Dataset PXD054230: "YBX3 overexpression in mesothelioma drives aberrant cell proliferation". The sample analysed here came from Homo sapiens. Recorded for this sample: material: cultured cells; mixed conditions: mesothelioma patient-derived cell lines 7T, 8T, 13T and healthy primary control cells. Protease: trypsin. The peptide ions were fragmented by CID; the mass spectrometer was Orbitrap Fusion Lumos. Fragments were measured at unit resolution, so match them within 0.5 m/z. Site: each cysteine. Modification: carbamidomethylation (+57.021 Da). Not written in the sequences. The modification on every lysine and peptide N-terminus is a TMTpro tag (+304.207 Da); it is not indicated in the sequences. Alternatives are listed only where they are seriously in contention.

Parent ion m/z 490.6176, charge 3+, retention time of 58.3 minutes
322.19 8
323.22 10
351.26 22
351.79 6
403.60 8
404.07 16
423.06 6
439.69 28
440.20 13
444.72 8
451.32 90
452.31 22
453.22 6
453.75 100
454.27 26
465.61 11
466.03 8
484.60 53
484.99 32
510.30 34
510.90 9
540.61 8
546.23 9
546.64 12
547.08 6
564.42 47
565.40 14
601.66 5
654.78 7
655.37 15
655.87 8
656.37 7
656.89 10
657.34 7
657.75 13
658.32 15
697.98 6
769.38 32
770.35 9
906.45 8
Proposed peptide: MEGFHIK
Confidence in the match: firm, 98%
Modifications: only the fixed ones
Calculated monoisotopic mass: 1468.8358 Da
Explained intensity: 55%
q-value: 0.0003
Protein: Xin actin-binding repeat-containing protein 2 (XIRP2, A4UGR9)
Residues whose order the peaks leave open: M1-F4
What each peak is: y_3(2+) at 351.26; y_1 at 451.32; y_1 isotope at 452.31; b_5(2+) or y_5(2+) at 453.75; prec-H2O(3+) at 484.60; b_6(2+) at 510.30; y_2 at 564.42; b_4 at 769.38; b_4 isotope at 770.35; b_5 at 906.45